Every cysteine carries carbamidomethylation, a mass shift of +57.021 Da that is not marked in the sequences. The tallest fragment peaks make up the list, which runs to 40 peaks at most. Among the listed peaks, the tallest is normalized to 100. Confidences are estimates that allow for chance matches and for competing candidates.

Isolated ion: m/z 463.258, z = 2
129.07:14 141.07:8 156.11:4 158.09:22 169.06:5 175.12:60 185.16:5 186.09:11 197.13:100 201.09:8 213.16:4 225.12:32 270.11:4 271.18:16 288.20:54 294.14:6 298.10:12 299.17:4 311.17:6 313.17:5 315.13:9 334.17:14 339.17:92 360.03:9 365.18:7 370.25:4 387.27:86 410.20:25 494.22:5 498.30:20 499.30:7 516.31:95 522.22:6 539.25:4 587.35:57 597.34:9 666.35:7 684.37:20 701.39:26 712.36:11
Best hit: (pyro)-QINAEVLR
ID confidence: 99%
Modifications: cyclisation to pyroglutamate on the N-terminus
Share of listed intensity explained: 87%
Backbone bonds with an ion: 6 of 7
Neutral mass: 924.501 Da
Peaks accounted for: 175.12: y(1), 288.20: y(2), 387.27: y(3), 516.31: y(4), 587.35: y(5), 701.39: y(6), 225.12: b(2), 339.17: b(3), 410.20: b(4), 539.25: b(5), 158.09: y(1)-NH3, 271.18: y(2)-NH3, 370.25: y(3)-NH3, 498.30: y(4)-H2O, 684.37: y(6)-NH3, 522.22: b(5)-NH3, 197.13: a(2), 311.17: a(3), 185.16: VL-CO internal, 186.09: NA internal, 201.09: AE internal, 213.16: VL internal, 299.17: INA internal, 315.13: NAE internal, 499.30: y(4)-H2O M+1

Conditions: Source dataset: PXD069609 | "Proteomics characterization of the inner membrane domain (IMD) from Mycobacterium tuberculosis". Species: Mycobacterium tuberculosis TBR27. Sample conditions: material: inner membrane domain fraction; medium: Middlebrook 7H9 with OADC. The protein sample was treated with trypsin for digestion. The measurements were made on Q Exactive.